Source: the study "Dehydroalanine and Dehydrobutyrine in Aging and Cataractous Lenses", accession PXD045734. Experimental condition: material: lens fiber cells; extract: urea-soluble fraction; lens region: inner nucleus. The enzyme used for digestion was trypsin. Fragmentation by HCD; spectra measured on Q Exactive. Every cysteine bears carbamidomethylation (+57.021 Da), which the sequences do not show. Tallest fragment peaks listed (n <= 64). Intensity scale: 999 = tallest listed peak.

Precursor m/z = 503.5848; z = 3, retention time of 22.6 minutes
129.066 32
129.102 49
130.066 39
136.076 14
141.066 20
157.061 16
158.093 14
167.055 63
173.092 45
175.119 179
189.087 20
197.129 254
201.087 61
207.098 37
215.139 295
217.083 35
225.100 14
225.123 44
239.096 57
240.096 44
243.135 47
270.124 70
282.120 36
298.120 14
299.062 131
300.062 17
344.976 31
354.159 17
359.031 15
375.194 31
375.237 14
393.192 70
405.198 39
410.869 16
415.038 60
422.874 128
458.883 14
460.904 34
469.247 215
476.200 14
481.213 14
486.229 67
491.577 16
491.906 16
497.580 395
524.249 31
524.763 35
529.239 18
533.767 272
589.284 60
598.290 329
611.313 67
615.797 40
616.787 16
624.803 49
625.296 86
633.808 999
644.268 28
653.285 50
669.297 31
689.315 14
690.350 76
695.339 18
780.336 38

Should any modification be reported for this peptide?
The answer is no.

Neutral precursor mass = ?
Using (m/z − 1.00728) × 3, the mass is 1507.733 Da.

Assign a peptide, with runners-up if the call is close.
ELAEEKREGYER
Confidence: high

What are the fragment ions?
136.076	immonium Y
158.093	y1-NH3
173.092	int. AE-CO
175.119	y1
201.087	int. AE
215.139	a2
225.123	b2-H2O
243.135	b2
405.198	y6++
422.874	y10+++
469.247	y7++
497.580	precursor-H2O+++
524.249	y4
524.763	y8-H2O++
533.767	y8++
589.284	y9-H2O++
598.290	y9++
624.803	y10-H2O++
625.296	y10-NH3++
633.808	y10++
653.285	y5
690.350	y11++